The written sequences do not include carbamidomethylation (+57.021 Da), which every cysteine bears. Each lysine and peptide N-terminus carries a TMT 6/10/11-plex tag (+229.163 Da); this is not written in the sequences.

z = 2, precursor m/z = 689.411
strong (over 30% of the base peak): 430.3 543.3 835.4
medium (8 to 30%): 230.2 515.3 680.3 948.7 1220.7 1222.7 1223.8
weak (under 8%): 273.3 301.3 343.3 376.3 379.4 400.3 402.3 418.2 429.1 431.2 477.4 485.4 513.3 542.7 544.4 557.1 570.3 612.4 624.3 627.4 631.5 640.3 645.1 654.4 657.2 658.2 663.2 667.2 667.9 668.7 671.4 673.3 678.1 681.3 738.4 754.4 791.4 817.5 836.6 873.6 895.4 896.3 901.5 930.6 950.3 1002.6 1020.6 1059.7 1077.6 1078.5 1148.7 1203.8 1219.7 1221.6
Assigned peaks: [(273.3, "a1"), (301.3, "b1"), (376.3, "y1"), (402.3, "a2"), (430.3, "b2"), (431.2, "b2 iso1"), (477.4, "y2"), (515.3, "a3"), (543.3, "b3"), (544.4, "b3 iso1"), (624.3, "y3"), (680.3, "p-H2O²⁺"), (738.4, "y5"), (754.4, "b6"), (835.4, "y6"), (836.6, "y6 iso1"), (901.5, "b7"), (948.7, "y7"), (1002.6, "b8"), (1077.6, "y8"), (1078.5, "y8 iso1")]
Best candidate: AELPGGFTK
Estimated probability: 99%
Mods: only the fixed ones; Molecular formula: C58[13C]8H106N12[15N]2O17; Intensity explained: 70%; Bond coverage: 7 of 8; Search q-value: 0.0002; Protein: Dynein-1-alpha heavy chain (PAPYR_6141, A0ABQ8UIC2); Observed mass: 1376.807 Da; Order taken from the database: none

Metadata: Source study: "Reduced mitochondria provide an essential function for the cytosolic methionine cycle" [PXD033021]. Source species: Paratrimastix pyriformis. Sample conditions: material: cells; tmt channels: differential centrifugation subcellular fractions (LOPIT). Enzyme: trypsin. Fragmentation: CID; instrument: Orbitrap Fusion. Fragment tolerance: 0.5 m/z.